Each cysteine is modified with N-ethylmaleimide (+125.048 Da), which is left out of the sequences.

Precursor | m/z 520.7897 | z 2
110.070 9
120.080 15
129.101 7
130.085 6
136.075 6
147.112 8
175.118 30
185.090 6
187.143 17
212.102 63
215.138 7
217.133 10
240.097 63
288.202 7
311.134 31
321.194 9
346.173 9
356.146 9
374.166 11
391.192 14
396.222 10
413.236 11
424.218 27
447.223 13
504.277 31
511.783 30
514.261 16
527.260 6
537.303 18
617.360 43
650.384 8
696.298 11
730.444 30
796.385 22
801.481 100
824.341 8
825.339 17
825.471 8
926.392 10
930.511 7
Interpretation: QE(-h2o)ALLLSER [probable]
Molecular formula: C45H77N13O15
Theoretical neutral mass: 1039.5662 Da
Error: -1.3 ppm
Backbone bonds with an ion: 6 of 8
Ion assignments:
175.118	y1
391.192	y3
504.277	y4
617.360	y5
730.444	y6
801.481	y7
240.097	b2
311.134	b3
424.218	b4
537.303	b5
650.384	b6
374.166	y3-NH3
212.102	a2
396.222	a4
511.783	precursor-H2O^2

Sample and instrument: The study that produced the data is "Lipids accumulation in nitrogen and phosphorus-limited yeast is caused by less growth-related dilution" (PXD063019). Species in the dataset: Yarrowia lipolytica and Rhodotorula toruloides. Sample details: strain: IFO0880; material: cells; method: label-free data-dependent acquisition, Orbitrap Fusion Lumos. Proteolytic enzyme: trypsin. Ions fragmented via HCD.